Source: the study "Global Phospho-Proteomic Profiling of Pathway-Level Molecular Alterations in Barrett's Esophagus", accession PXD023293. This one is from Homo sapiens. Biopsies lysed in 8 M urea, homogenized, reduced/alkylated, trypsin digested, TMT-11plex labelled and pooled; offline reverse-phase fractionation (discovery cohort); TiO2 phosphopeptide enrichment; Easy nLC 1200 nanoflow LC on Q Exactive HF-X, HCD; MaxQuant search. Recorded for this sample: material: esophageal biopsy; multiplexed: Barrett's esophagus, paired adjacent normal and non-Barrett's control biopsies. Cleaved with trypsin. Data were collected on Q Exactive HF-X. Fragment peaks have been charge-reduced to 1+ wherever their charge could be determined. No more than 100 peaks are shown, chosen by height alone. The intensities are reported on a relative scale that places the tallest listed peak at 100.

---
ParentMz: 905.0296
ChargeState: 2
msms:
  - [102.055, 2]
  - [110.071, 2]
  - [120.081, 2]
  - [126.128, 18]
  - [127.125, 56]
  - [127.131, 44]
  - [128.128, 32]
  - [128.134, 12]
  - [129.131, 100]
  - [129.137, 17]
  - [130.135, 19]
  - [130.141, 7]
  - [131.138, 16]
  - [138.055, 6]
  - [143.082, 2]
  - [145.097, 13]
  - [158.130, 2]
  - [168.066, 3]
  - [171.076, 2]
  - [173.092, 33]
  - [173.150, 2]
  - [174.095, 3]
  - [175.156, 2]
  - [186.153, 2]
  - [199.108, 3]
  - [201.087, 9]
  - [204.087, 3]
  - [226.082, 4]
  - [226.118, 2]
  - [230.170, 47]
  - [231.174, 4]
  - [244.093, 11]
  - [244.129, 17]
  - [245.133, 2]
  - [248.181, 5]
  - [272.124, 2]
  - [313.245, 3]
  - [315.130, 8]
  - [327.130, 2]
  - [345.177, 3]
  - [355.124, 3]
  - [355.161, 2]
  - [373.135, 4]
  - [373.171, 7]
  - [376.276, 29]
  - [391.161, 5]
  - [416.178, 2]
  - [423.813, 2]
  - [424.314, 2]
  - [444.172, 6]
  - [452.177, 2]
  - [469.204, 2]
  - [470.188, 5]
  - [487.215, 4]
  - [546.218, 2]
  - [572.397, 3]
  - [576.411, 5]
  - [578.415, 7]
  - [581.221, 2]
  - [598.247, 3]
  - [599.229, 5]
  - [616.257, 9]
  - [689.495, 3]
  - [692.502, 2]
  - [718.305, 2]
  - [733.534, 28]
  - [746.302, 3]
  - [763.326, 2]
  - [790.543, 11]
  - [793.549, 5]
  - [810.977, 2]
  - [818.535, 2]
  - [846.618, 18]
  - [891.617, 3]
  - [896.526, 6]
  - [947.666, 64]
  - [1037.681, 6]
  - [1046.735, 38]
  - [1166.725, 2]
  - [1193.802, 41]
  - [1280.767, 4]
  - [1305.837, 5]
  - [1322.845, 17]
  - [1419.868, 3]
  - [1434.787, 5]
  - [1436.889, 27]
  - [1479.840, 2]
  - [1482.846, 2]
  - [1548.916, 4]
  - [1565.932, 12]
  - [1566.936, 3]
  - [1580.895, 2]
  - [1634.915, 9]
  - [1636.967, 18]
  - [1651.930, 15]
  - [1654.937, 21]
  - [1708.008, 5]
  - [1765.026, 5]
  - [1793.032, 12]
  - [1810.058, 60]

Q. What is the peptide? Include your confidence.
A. TAAENEFVTLK(+229.16)K(+229.16) (0.99)

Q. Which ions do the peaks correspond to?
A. 129.13 [tag reporter], 947.67 [y4], 127.13 [tag reporter], 230.17 [tag ion], 127.13 [tag reporter], 1193.80 [y6], 1046.74 [y5], 173.09 [b2], 128.13 [tag reporter], 376.28 [y1], 733.53 [y2], 1436.89 [y8], 130.14 [tag reporter], 1636.97 [y10], 126.13 [tag reporter], 846.62 [y3], 1322.85 [y7], 244.13 [b3], 129.14 [tag reporter], 131.14 [tag reporter], 145.10 [a2], 128.13 [tag reporter], 1565.93 [y9], 244.09 [EN internal], 616.26 [b6], 201.09 [AE internal], 315.13 [AEN internal], 130.14 [tag reporter], 373.17 [b4], 444.17 [AENE internal], 391.16 [NEF internal], 470.19 [b5-NH3], 599.23 [b6-NH3], 1708.01 [y11], 231.17 [tag ion isotope], 1548.92 [y9-NH3], 226.08 [EN-H2O internal], 373.14 [ENE internal], 487.22 [b5], 1419.87 [y8-NH3], 598.25 [b6-H2O], 355.12 [ENE-H2O internal], 1566.94 [y9 isotope], 345.18 [a4], 174.10 [b2 isotope], 572.40 [TLK(+229.16) internal], 746.30 [b7-NH3], 355.16 [b4-H2O], 226.12 [b3-H2O], 245.13 [b3 isotope], 143.08 [AA internal], 763.33 [b7], 120.08 [imm F], 272.12 [AAE internal], 102.06 [imm E], 469.20 [b5-H2O]

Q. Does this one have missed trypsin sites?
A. Uncut after K11; total 1.

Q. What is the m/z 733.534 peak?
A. m/z 733.534 is labelled y2, which refers to the last 2 residues (KK), charge 1+.